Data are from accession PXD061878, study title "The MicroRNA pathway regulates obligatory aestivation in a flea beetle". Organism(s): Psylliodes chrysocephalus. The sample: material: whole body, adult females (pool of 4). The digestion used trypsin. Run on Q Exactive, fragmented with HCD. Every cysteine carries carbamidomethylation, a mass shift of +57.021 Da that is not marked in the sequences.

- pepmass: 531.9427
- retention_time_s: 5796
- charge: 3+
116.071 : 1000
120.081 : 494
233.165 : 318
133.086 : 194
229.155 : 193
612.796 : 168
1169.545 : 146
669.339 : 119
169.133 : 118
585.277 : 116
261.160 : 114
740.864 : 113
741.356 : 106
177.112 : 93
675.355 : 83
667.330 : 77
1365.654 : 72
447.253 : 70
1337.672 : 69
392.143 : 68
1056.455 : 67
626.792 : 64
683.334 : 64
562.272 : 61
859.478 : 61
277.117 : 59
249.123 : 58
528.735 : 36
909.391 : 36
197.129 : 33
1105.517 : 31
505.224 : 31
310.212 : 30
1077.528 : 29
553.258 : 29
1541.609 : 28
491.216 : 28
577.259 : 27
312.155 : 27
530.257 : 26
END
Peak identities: 116.071 -> y1; 120.081 -> imm. F; 233.165 -> a2; 229.155 -> y2; 1169.545 -> b10; 169.133 -> PV-CO internal; 261.160 -> b2; 675.355 -> y6; 1365.654 -> b12; 1337.672 -> a12; 392.143 -> FED internal; 562.272 -> y5; 859.478 -> y8; 277.117 -> FE internal; 249.123 -> FE-CO internal; 197.129 -> PV internal; 505.224 -> b4; 310.212 -> y3-H2O
Matches:
  IFEDVMAILDPVLP and a sodium ion in place of a proton (+21.982 Da), position not fixed by the fragments (40%)